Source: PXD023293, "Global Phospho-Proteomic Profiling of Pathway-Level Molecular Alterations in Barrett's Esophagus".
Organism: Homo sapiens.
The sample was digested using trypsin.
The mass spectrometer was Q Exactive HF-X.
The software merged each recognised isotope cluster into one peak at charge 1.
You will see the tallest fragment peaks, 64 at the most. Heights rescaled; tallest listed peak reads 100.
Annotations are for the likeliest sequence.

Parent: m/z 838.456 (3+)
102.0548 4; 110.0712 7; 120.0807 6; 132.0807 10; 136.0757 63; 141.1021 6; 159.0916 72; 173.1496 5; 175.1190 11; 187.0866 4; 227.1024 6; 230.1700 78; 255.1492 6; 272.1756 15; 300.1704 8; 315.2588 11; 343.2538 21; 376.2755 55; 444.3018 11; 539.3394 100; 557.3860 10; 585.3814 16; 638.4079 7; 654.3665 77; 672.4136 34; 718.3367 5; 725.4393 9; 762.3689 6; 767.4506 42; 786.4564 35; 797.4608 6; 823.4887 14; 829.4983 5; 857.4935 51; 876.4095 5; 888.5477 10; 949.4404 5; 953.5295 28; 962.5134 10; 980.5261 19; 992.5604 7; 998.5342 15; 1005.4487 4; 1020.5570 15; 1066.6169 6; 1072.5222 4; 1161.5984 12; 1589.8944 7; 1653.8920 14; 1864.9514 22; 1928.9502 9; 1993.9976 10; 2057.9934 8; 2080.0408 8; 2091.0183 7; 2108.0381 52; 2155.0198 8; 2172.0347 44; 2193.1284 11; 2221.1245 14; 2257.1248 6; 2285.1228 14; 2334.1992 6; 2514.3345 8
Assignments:
376.2755  y1+
539.3394  y2+
638.4079  y3+
823.4887  y5+
343.2538  b1+
585.3814  b3+
797.4608  b5+
998.5342  b7+
1161.5984  b8+
980.5261  b7-H2O+
315.2588  a1+
557.3860  a3+
102.0548  immonium E
136.0757  immonium Y
230.1700  tag ion
Likeliest peptide: [+229.1629]-IIEPDNSYISDTLGQVYK[+229.1629], very strong, 99%
Mods: a TMT 6/10/11-plex tag on the N-terminus and a TMT 6/10/11-plex tag on K18
Calculated monoisotopic mass: 2512.3467 Da
Matched intensity: 36%
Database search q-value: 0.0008
Source protein: Sterile alpha motif domain-containing protein 9 (SAMD9, Q5K651)
Organism: Homo sapiens